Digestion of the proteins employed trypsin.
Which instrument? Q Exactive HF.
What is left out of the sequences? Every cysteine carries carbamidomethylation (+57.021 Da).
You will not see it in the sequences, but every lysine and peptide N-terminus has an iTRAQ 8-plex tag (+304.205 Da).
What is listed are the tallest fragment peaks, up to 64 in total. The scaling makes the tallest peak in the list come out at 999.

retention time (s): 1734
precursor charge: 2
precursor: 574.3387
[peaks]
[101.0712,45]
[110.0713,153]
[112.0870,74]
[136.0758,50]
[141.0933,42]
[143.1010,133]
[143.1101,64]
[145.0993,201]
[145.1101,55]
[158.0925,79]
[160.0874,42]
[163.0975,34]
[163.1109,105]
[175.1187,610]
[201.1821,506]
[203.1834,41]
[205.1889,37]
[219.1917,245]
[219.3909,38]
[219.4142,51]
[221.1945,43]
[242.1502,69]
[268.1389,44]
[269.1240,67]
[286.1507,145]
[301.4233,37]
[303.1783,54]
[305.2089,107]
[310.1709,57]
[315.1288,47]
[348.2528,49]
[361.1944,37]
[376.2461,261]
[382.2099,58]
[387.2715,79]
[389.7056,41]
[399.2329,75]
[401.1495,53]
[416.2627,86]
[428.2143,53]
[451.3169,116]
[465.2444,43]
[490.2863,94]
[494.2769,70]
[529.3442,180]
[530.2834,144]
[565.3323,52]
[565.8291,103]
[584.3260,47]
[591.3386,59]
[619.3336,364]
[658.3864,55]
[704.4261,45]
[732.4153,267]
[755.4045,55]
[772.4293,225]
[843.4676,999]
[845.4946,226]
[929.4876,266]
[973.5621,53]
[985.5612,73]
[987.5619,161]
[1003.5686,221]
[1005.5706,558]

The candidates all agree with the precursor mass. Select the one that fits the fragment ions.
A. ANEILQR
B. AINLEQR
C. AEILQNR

A

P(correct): 0.99
Matched peaks:
175.1187: y1
619.3336: b3
732.4153: b4
376.2461: b1
845.4946: b5
772.4293: y6
529.3442: y4
286.1507: y2-NH3
565.8291: precursor-NH3++
490.2863: b2
416.2627: y3
158.0925: y1-NH3
399.2329: y3-NH3
112.0870: imm. R-NH3
591.3386: a3
755.4045: y6-NH3
658.3864: y5
303.1783: y2
973.5621: b6
565.3323: precursor-H2O++
348.2528: a1
101.0712: imm. Q
704.4261: a4